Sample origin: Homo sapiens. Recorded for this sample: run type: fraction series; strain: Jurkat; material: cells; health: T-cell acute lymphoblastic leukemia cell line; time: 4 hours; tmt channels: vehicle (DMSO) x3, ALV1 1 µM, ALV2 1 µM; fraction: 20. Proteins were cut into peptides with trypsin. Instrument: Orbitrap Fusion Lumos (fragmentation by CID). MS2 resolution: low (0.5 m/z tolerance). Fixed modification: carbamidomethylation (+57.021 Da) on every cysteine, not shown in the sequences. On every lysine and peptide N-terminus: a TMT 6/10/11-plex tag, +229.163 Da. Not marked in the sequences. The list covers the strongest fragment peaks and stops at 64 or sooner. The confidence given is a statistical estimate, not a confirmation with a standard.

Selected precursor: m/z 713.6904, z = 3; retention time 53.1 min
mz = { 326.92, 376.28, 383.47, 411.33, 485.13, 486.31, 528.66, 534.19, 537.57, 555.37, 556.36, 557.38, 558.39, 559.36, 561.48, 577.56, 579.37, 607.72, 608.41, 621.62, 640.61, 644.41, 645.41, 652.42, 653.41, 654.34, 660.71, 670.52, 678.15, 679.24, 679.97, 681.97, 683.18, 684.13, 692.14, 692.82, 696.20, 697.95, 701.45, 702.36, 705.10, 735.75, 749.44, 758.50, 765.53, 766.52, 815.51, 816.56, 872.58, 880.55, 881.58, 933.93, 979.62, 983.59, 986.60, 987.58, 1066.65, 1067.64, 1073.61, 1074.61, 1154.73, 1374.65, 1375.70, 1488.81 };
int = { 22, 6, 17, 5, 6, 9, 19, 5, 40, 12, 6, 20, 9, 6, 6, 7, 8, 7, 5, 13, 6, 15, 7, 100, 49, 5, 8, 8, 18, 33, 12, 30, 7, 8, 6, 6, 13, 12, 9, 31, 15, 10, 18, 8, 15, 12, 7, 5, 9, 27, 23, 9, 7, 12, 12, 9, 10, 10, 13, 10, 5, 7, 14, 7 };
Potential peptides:
1. AGGAASGGGGNSWDLPGSHVR, almost certain, 99%
Cleavages seen: 15 of 20 | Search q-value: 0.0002 | Protein match: Ribose-5-phosphate isomerase (RPIA, P49247) | Protein positions: 22-42 | Neutral mass: 2138.049 Da | Residues whose order the peaks leave open: A1-A4, G17-S18, V20-R21
Fragment annotation: 411.33 is y(3)+; 555.37 is y(5)+; 652.42 is y(6)+; 326.92 is y(6)++; 765.53 is y(7)+; 383.47 is y(7)++; 880.55 is y(8)+; 1066.65 is y(9)+; 577.56 is y(10)++; 486.31 is b(4)+; 557.38 is b(5)+; 644.41 is b(6)+; 701.45 is b(7)+; 758.50 is b(8)+; 815.51 is b(9)+; 872.58 is b(10)+; 986.60 is b(11)+; 1073.61 is b(12)+; 537.57 is b(12)++; 1374.65 is b(14)+; 933.93 is b(19)++; 621.62 is b(13)-H2O++; 679.24 is b(14)-H2O++; 528.66 is y(16)+++ or b(12)-H2O++; 556.36 is y(5)+ M+1; 558.39 is b(5)+ M+1; 645.41 is b(6)+ M+1; 653.41 is y(6)+ M+1; 987.58 is b(11)+ M+1; 1074.61 is b(12)+ M+1